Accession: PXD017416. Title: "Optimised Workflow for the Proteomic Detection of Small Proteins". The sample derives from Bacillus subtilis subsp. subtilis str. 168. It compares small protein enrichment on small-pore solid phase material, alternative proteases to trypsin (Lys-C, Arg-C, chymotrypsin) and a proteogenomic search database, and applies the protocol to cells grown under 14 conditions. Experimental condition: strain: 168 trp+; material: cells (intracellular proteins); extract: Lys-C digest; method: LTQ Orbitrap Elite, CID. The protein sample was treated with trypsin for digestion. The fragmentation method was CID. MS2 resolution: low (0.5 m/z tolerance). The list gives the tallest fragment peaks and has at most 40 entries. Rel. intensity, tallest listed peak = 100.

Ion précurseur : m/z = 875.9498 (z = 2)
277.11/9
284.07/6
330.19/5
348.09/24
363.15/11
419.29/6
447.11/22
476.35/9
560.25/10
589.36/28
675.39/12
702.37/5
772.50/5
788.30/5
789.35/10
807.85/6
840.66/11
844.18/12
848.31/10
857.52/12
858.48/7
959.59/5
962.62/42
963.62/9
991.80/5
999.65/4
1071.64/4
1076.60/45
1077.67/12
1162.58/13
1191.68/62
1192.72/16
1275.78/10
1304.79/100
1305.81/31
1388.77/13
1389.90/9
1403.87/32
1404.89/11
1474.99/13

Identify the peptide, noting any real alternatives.
M[Oxidation]EAVLDNPYILITDK
Certainty: very high

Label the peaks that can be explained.
363.15 -> y3+, 476.35 -> y4+, 589.36 -> y5+, 962.62 -> y8+, 1076.60 -> y9+, 1191.68 -> y10+, 1304.79 -> y11+, 1403.87 -> y12+, 1474.99 -> y13+, 277.11 -> b2+, 348.09 -> b3+, 447.11 -> b4+, 560.25 -> b5+, 675.39 -> b6+, 789.35 -> b7+, 1162.58 -> b10+, 1275.78 -> b11+, 1388.77 -> b12+, 330.19 -> b3-H2O+, 772.50 -> b7-NH3+, 419.29 -> a4+, 963.62 -> y8+ isotope, 1077.67 -> y9+ isotope, 1192.72 -> y10+ isotope, 1305.81 -> y11+ isotope, 1389.90 -> b12+ isotope, 1404.89 -> y12+ isotope

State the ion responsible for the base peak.
The ion at m/z 1304.79 is y11+, corresponding to the last 11 residues (LDNPYILITDK), charge 1+.

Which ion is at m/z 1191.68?
The m/z 1191.68 peak is y10+, meaning the last 10 residues (DNPYILITDK), charge 1+.

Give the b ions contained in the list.
b2, b3, b4, b5, b6, b7, b10, b11 and b12.